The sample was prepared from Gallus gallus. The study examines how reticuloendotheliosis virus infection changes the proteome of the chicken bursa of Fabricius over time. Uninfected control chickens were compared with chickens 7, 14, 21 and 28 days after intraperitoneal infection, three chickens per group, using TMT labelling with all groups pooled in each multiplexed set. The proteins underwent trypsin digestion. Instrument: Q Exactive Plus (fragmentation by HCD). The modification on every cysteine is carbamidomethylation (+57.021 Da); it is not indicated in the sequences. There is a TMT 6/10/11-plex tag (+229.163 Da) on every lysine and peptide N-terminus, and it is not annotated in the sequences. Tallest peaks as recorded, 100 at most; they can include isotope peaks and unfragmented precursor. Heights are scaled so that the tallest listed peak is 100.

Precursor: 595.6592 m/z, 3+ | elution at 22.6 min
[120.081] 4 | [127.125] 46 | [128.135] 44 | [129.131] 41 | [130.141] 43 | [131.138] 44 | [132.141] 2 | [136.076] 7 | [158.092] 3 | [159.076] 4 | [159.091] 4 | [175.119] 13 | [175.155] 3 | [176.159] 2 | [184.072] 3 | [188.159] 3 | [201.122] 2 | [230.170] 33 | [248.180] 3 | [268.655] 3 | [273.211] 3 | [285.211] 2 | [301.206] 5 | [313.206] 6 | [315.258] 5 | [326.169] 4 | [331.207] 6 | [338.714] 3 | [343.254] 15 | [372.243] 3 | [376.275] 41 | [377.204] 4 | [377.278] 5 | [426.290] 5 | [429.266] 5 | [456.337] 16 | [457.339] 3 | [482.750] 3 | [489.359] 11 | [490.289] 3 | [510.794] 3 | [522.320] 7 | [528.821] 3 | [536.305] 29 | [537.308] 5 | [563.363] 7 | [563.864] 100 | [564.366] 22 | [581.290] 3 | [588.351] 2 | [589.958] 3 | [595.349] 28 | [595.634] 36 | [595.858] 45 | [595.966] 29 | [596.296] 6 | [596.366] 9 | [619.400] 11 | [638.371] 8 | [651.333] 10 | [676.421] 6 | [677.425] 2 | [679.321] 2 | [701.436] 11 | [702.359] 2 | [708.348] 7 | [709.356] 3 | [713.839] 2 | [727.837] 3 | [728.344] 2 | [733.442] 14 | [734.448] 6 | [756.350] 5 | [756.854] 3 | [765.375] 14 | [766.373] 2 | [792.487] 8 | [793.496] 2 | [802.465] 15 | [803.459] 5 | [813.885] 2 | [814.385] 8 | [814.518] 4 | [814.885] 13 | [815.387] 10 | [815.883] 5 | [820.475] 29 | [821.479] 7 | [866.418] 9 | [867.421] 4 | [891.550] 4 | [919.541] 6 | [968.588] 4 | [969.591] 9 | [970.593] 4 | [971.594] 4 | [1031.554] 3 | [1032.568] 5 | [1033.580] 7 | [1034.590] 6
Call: IIYGGSVTGGN[+0.9840]CK
Reliability: very strong
Runners-up: -
PTMs: deamidation on N11 | Formula: C72[13C]8H131N17[15N]2O24S | Calculated mass: 1783.9544 Da | Mass error: +0.8 ppm | Share of listed intensity explained: 49% | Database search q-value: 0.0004 | From protein: Triosephosphate isomerase (TPI1, P00940) | Protein's organism: Gallus gallus | Measured neutral mass: 1783.956 Da
Peak labels:
  127.125 reporter ion
  128.135 reporter ion
  129.131 reporter ion
  130.141 reporter ion
  131.138 reporter ion
  132.141 reporter ion+i
  136.076 imm. Y
  230.170 tag ion
  268.655 y2^2
  315.258 a1
  326.169 y3^2
  343.254 b1
  376.275 y1
  377.278 y1+i
  456.337 b2
  457.339 b2+i
  536.305 y2
  537.308 y2+i
  619.400 b3
  651.333 y3
  676.421 b4
  677.425 b4+i
  708.348 y4
  709.356 y4+i
  733.442 b5
  734.448 b5+i
  765.375 y5
  766.373 y5+i
  802.465 b6-H2O
  820.475 b6
  821.479 b6+i
  866.418 y6
  867.421 y6+i
  891.550 a7
  919.541 b7